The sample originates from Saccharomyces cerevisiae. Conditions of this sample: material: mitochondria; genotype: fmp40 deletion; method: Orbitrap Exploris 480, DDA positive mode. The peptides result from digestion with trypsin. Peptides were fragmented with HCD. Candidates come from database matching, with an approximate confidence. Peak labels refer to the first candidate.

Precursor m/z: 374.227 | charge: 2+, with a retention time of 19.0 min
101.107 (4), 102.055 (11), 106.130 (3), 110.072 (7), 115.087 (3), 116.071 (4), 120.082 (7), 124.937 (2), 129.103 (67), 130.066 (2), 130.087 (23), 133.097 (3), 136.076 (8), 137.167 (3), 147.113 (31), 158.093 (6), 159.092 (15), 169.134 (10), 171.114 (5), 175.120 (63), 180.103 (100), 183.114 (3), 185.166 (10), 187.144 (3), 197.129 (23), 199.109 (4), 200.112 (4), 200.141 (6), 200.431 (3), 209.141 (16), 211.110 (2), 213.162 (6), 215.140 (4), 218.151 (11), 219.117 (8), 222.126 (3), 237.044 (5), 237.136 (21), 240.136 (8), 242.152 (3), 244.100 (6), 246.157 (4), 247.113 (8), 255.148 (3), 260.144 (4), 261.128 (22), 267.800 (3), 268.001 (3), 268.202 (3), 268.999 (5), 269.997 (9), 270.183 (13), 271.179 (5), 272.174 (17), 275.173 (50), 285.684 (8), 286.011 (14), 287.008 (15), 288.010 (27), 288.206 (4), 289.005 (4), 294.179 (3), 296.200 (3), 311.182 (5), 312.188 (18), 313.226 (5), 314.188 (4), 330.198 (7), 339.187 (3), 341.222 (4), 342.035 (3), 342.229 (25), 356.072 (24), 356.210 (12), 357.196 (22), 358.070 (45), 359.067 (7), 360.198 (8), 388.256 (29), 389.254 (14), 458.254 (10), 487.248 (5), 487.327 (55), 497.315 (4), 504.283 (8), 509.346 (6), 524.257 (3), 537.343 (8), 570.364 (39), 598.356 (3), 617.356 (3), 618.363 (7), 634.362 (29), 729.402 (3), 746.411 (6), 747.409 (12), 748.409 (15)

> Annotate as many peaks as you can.
y_1 +K at 147.113, y_2 +A at 218.151, y_3 +G at 275.173, y_4 +I at 388.256, y_5 +V at 487.327, y_6 +M[Oxidation] at 634.362, b_2 +LM[Oxidation] at 261.128, b_3 +V at 360.198, y_1-18 at 129.103, y_1-17 at 130.087, y_2-18 at 200.141, y_6-64 at 570.364, b_2-64 at 197.129, b_3-64 at 296.200, b_6-64 at 537.343, p-64(2+) at 342.229, IGA internal at 242.152, VIG internal at 270.183, VIGA internal at 341.222, immonium K at 101.107

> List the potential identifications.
{"LM[Oxidation]VIGAK": "99%"}

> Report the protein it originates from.
Large ribosomal subunit protein uL10m (MRPL11, P36521), residues 164 to 170.

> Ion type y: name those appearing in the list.
y1, y2, y3, y4, y5 and y6.